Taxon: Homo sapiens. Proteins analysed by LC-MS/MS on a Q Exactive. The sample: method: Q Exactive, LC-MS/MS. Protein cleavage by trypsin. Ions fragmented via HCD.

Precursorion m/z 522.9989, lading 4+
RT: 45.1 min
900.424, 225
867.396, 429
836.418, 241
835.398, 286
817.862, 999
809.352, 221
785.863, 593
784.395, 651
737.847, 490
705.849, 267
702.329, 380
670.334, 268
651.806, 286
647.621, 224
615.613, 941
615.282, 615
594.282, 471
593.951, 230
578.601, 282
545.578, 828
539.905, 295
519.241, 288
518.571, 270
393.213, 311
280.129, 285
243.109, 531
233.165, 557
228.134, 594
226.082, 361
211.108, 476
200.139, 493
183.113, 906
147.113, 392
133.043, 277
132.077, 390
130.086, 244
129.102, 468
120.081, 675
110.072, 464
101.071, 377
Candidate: LNQVC(+57.02)ATHQHFESRM(+15.99)SK
Certainty: 0.99
Monoisotopic mass: 2087.9629 Da | Mass error: +1.7 ppm | Cleavages seen: 9 of 16 | Taxon: Homo sapiens | Measured neutral mass: 2087.966 Da | Order not shown by the fragments: L1-N2, H8-Q9, F11-S16
Fragment annotation: 101.071 = immonium Q, 110.072 = immonium H, 120.081 = immonium F, 129.102 = y1-H2O+, 130.086 = y1-NH3+, 133.043 = immonium C(cam), 147.113 = y1+, 200.139 = a2+, 211.108 = b2-NH3+, 228.134 = b2+, 243.109 = NQ internal, 519.241 = y8++, 545.578 = y13+++, 578.601 = y14+++, 651.806 = y10++, 670.334 = y11-CH4SO++, 702.329 = y11++, 705.849 = y12-CH4SO++, 737.847 = y12++, 785.863 = y13-CH4SO++, 809.352 = y13-NH3++, 817.862 = y13++, 835.398 = y14-CH4SO++, 867.396 = y14++, 900.424 = y7+